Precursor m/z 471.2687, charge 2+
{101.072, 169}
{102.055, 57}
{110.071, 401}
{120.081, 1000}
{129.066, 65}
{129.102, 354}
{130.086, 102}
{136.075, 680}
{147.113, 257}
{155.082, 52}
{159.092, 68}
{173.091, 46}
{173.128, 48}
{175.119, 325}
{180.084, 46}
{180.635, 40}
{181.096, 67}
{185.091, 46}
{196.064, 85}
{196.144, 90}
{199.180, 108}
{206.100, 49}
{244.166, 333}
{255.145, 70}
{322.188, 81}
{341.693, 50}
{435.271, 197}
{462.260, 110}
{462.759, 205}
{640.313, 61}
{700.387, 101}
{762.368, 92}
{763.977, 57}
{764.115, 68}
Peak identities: y1 = 175.119, y2 = 322.188, y3 = 435.271, y5 = 700.387, a1 = 101.072, precursor-H2O²⁺ = 462.260, precursor-NH3²⁺ = 462.759, Imm-H = 110.071, Imm-F = 120.081
Best match: QLQHIFR
Match confidence: fairly confident, 90%
Other possibilities: n/a
Monoisotopic mass: 940.5243 Da; Share of listed intensity explained: 46%; Source protein: Kinesin-like protein KIF11 (Kif11, Q6P9P6); Position in protein: 652-658

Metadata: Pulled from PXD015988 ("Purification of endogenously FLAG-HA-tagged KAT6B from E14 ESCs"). Sample source (organism): Mus musculus. Enzyme: trypsin. The peptide ions were fragmented by HCD; the mass spectrometer was Orbitrap Fusion Lumos.